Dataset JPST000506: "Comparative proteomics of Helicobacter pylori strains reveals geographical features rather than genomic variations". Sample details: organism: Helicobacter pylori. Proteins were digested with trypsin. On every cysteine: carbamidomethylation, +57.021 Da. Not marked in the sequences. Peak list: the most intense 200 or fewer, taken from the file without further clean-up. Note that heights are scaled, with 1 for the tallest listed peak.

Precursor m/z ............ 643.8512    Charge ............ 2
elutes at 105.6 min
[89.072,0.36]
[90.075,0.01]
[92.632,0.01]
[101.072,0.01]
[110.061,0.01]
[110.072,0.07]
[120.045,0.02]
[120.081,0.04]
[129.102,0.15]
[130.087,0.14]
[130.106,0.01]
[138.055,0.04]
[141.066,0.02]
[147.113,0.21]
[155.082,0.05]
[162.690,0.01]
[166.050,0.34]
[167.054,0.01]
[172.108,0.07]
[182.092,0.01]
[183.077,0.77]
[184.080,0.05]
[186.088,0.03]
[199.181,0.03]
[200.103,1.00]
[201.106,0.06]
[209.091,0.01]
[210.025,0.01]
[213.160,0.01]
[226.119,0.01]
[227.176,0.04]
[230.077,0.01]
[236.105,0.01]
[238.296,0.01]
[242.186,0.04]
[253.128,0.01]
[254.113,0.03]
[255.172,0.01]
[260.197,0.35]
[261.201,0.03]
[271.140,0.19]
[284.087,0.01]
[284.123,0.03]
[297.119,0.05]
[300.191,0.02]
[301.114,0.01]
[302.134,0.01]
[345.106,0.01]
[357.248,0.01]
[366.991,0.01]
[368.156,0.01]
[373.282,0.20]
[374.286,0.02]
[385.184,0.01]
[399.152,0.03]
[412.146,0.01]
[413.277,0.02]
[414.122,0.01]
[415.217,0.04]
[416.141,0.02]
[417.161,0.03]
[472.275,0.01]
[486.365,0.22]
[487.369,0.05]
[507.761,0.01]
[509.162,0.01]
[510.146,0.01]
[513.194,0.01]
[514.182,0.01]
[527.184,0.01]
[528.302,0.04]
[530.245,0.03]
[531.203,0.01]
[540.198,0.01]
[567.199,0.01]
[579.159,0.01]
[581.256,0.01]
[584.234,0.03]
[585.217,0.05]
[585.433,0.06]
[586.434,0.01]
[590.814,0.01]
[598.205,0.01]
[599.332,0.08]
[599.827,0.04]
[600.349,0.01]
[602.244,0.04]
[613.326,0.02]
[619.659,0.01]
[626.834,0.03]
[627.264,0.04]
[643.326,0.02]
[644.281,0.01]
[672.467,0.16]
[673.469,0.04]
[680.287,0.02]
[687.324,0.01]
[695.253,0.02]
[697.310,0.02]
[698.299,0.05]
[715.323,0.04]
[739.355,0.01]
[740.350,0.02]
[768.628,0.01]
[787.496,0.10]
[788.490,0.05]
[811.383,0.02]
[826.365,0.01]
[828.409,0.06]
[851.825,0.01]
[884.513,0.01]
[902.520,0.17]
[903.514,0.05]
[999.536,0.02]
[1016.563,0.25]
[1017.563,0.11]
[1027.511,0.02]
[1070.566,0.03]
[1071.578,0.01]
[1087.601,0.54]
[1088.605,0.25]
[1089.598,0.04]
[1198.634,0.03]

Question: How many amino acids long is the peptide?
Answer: A total of 12 residues.

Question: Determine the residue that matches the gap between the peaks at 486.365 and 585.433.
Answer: The separation is 99.068, consistent with valine (V) at residue mass 99.068.

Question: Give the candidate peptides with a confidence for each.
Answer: {"AQANDDSVLILK": "99%"}

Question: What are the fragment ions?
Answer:
200.103	b2+
183.077	b2-NH3+
1087.601	y10+
260.197	y2+
1016.563	y9+
1088.605	y10+ 13C
486.365	y4+
147.113	y1+
373.282	y3+
271.140	b3+
902.520	y8+
672.467	y6+
129.102	y1-H2O+
130.087	y1-NH3+
1017.563	y9+ 13C
787.496	y7+
599.332	y11-H2O++
172.108	a2+
201.106	b2+ 13C
585.433	y5+
184.080	b2-NH3+ 13C
487.369	y4+ 13C
415.217	int DSVL
673.469	y6+ 13C
227.176	int LI
242.186	y2-H2O+
261.201	y2+ 13C
1070.566	y10-NH3+
199.181	int LI-CO
417.161	int DDSV
186.088	int AN
254.113	b3-NH3+
284.123	int DSV-H2O
1198.634	y11-NH3+
416.141	int ANDD
1027.511	b10+
999.536	y9-NH3+
413.277	int SVLI
300.191	int SVL
374.286	y3+ 13C
101.072	immonium Q
230.077	int ND
368.156	b4-NH3+
301.114	int AND
884.513	y8-H2O+
345.106	int NDD
302.134	int DSV
598.205	b6-NH3+
182.092	b2-H2O+
1071.578	y10-NH3+ 13C
586.434	y5+ 13C
385.184	b4+
213.160	int VL
253.128	b3-H2O+
130.106	y1-H2O+ 13C